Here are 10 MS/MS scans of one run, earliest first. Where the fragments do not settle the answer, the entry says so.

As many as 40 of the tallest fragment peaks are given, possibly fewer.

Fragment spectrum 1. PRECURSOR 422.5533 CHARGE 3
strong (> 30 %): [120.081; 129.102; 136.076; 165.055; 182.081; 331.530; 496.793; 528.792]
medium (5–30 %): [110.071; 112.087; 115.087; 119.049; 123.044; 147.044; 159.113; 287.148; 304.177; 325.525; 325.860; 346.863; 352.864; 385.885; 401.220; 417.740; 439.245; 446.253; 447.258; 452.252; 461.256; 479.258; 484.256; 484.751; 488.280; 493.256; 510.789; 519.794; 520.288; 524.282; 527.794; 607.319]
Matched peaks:
  182.081 y1 +Y
  524.282 y4 +RSV
  304.177 b2 +FR
  493.256 b7^2+
  607.319 y5-CH4SO
  287.148 b2-NH3
  484.256 b7-H2O^2+
  484.751 b7-NH3^2+
  439.245 a3
  401.220 prec-CH4SO^3+
  112.087 immonium R-NH3
  120.081 immonium F
  136.076 immonium Y
Peptide: FRYKM(+15.99)RSVY, 99%

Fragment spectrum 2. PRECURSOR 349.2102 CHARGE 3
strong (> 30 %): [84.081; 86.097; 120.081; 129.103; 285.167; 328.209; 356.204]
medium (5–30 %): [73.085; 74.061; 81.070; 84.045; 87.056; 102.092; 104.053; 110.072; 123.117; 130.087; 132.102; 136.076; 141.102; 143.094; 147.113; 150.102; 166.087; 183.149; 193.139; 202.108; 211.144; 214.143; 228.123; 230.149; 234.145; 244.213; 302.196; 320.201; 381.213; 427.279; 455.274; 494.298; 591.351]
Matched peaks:
  147.113 y1 +K
  74.061 y1^2+
  234.145 y2 +S
  381.213 y3 +F
  494.298 y4 +L
  591.351 y5 +P
  285.167 b2 +RQ
  356.204 b3 +A
  455.274 b4 +V
  129.103 y1-H2O
  130.087 y1-NH3
  328.209 a3
  427.279 a4
  183.149 int PL-CO
  211.144 int PL
  84.045 immonium Q-NH3
  84.081 immonium K-NH3
  86.097 immonium L/I
  120.081 immonium F
Peptide: RQAVPLFSK, 99%

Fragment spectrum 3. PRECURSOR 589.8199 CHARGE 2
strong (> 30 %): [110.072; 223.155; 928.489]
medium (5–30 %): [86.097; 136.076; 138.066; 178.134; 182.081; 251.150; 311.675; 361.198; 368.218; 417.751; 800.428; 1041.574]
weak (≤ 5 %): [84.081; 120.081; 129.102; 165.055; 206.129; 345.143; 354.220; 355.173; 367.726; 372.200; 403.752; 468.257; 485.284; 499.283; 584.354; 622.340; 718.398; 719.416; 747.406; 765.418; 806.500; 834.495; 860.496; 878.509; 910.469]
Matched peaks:
  182.081 y1 +Y
  345.143 y2 +Y
  800.428 y6
  928.489 y7 +Q
  1041.574 y8 +I
  251.150 b2 +HI
  622.340 b5 +QSR
  311.675 b5^2+
  368.218 b6^2+ +I
  834.495 b7 +V
  417.751 b7^2+
  499.283 b8^2+ +Y
  361.198 b3-H2O
  718.398 b6-NH3
  223.155 a2
  806.500 a7
  372.200 int QSR
  485.284 int IQSR
  86.097 immonium L/I
  110.072 immonium H
  136.076 immonium Y
Peptide: HIQSRIVYY, 99%

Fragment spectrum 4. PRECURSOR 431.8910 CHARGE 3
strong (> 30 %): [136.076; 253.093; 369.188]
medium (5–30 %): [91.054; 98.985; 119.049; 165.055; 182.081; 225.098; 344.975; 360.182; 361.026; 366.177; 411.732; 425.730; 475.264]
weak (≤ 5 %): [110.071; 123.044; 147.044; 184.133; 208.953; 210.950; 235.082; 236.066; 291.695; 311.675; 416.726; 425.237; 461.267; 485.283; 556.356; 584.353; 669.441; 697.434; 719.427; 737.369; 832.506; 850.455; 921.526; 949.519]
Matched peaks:
  182.081 y1 +Y
  253.093 b2 +DH
  366.177 b3 +I
  737.369 b6 +QSR
  369.188 b6^2+
  850.455 b7 +I
  425.730 b7^2+
  949.519 b8 +V
  475.264 b8^2+
  235.082 b2-H2O
  360.182 b6-H2O^2+
  416.726 b7-H2O^2+
  225.098 a2
  921.526 a8
  485.283 int IQSR
  110.071 immonium H
  136.076 immonium Y
Peptide: DHIQSRIVYY, 99%

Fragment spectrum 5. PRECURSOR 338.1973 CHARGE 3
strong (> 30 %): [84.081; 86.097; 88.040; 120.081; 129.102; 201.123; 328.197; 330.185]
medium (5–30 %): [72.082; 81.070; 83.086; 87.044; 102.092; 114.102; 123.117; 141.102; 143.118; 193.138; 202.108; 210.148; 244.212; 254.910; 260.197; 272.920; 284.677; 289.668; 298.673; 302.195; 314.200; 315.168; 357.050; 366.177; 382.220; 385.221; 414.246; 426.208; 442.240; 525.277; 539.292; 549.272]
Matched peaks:
  260.197 y2 +KL
  385.221 b3 +DLR
  442.240 b4 +G
  539.292 b5 +P
  88.040 a1
  201.123 a2
  414.246 a4
  426.208 int RGPD
  72.082 immonium V
  84.081 immonium K-NH3
  86.097 immonium L/I
Peptide: DLRGPDVKL, 95%

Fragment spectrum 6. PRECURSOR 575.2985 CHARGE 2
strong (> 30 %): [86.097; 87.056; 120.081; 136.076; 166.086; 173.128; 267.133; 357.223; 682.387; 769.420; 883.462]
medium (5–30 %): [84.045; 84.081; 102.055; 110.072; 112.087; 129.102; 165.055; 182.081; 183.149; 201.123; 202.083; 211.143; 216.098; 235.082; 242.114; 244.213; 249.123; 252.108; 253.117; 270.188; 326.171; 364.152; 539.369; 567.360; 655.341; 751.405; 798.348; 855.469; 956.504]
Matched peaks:
  166.086 y1 +F
  267.133 y2 +T
  201.123 b2 +SL
  357.223 b3 +R
  567.360 b5 +PI
  682.387 b6 +D
  769.420 b7 +S
  883.462 b8 +N
  249.123 y2-H2O
  364.152 y3-NH3
  751.405 b7-H2O
  173.128 a2
  539.369 a5
  855.469 a8
  183.149 int PI-CO
  202.083 int SN
  211.143 int PI
  216.098 int NT
  326.171 int PID
  86.097 immonium L/I
  87.056 immonium N
  112.087 immonium R-NH3
  120.081 immonium F
Peptide: SLRPIDSNTF, 99%

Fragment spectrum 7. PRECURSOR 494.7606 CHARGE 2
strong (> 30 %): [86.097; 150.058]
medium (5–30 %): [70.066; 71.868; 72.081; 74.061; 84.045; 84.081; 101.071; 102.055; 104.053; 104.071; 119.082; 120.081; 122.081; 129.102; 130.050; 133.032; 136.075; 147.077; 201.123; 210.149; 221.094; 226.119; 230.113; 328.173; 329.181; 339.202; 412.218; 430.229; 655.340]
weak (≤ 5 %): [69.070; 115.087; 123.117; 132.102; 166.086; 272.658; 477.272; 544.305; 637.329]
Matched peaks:
  150.058 y1 +M
  221.094 y2 +A
  230.113 b2 +TQ
  329.181 b3 +V
  430.229 b4 +T
  655.340 b6 +PQ
  412.218 b4-H2O
  637.329 b6-H2O
  74.061 a1
  201.123 int VT
  226.119 int PQ
  339.202 int PQI
  70.066 immonium P
  72.081 immonium V
  84.045 immonium Q-NH3
  86.097 immonium L/I
  101.071 immonium Q
  104.053 immonium M
Peptide: TQVTPQIAM, 99%

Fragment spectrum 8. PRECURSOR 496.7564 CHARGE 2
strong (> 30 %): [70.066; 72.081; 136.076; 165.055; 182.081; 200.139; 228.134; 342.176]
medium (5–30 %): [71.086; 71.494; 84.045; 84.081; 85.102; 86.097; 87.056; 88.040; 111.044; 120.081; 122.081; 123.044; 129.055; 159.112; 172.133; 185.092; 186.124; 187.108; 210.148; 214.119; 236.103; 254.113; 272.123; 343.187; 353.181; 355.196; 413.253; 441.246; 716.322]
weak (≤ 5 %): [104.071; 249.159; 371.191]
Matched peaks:
  182.081 y1 +Y
  228.134 b2 +NI
  342.176 b3 +N
  441.246 b4 +V
  87.056 a1
  200.139 a2
  413.253 a4
  159.112 int SV-CO
  185.092 int PS
  186.124 int NV-CO
  187.108 int SV
  214.119 int NV
  254.113 int PSS-H2O
  272.123 int PSS
  371.191 int VPSS
  70.066 immonium P
  72.081 immonium V
  86.097 immonium L/I
  136.076 immonium Y
Peptide: NINVPSSVY, 95%

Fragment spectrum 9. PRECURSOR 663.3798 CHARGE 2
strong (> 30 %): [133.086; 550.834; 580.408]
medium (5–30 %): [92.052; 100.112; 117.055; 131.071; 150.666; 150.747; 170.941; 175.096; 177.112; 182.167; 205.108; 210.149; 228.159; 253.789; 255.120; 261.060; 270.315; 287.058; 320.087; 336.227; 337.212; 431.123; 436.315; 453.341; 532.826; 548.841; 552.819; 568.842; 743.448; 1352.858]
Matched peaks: nothing assigned
Peptide: unassigned

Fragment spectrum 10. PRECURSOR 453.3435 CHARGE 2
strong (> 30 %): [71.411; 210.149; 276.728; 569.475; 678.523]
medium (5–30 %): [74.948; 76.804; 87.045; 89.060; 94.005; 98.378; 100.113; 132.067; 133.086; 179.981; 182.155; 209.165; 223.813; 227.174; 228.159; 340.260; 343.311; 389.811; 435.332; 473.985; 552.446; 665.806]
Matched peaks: nothing assigned
Peptide: none found

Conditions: Sample source (organism): Homo sapiens. Undigested sample; no protease applied. Data were collected on Q Exactive HF.